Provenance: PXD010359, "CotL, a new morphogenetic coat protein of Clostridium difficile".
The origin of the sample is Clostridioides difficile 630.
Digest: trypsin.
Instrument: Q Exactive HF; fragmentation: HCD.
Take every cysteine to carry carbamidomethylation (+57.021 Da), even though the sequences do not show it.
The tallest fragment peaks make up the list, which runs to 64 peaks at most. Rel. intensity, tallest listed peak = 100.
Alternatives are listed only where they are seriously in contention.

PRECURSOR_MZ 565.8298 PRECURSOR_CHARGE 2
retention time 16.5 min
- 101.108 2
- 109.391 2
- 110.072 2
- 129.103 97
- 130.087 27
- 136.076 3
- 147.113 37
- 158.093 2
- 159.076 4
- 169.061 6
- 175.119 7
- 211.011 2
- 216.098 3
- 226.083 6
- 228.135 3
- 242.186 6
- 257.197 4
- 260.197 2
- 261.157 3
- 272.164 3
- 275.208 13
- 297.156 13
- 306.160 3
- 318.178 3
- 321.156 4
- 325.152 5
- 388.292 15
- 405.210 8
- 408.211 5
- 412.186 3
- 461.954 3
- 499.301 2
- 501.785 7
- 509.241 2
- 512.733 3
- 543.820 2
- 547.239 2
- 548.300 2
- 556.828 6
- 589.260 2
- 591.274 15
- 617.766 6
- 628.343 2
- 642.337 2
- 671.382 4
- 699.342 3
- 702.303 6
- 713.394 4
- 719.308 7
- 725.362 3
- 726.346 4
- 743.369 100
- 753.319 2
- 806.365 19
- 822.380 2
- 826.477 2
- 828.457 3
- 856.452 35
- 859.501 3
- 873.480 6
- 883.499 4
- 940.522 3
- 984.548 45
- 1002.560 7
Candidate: TGLAREDIKK, probability 0.99
Modified residues: none
Formula: C48H87N15O16
Theoretical neutral mass: 1129.6455 Da
Bond coverage: 7 of 9
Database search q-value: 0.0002
Measured neutral mass: 1129.645 Da
Assignments:
- 101.108 2 <imm. K>
- 109.391 2 <unknown>
- 110.072 2 <unknown>
- 129.103 97 <y1-H2O>
- 130.087 27 <y1-NH3>
- 136.076 3 <unknown>
- 147.113 37 <y1>
- 158.093 2 <unknown>
- 159.076 4 <b2>
- 169.061 6 <unknown>
- 175.119 7 <unknown>
- 211.011 2 <unknown>
- 216.098 3 <unknown>
- 226.083 6 <unknown>
- 228.135 3 <unknown>
- 242.186 6 <internal-IK>
- 257.197 4 <y2-H2O>
- 260.197 2 <unknown>
- 261.157 3 <unknown>
- 272.164 3 <b3>
- 275.208 13 <y2>
- 297.156 13 <unknown>
- 306.160 3 <b6-NH3 2+>
- 318.178 3 <unknown>
- 321.156 4 <unknown>
- 325.152 5 <unknown>
- 388.292 15 <y3>
- 405.210 8 <unknown>
- 408.211 5 <unknown>
- 412.186 3 <unknown>
- 461.954 3 <unknown>
- 499.301 2 <b5>
- 501.785 7 <unknown>
- 509.241 2 <unknown>
- 512.733 3 <unknown>
- 543.820 2 <unknown>
- 547.239 2 <unknown>
- 548.300 2 <unknown>
- 556.828 6 <prec-H2O 2+>
- 589.260 2 <unknown>
- 591.274 15 <unknown>
- 617.766 6 <unknown>
- 628.343 2 <b6>
- 642.337 2 <unknown>
- 671.382 4 <unknown>
- 699.342 3 <unknown>
- 702.303 6 <unknown>
- 713.394 4 <unknown>
- 719.308 7 <unknown>
- 725.362 3 <b7-H2O>
- 726.346 4 <b7-NH3>
- 743.369 100 <b7>
- 753.319 2 <unknown>
- 806.365 19 <unknown>
- 822.380 2 <unknown>
- 826.477 2 <unknown>
- 828.457 3 <a8>
- 856.452 35 <b8>
- 859.501 3 <y7>
- 873.480 6 <unknown>
- 883.499 4 <unknown>
- 940.522 3 <unknown>
- 984.548 45 <b9>
- 1002.560 7 <unknown>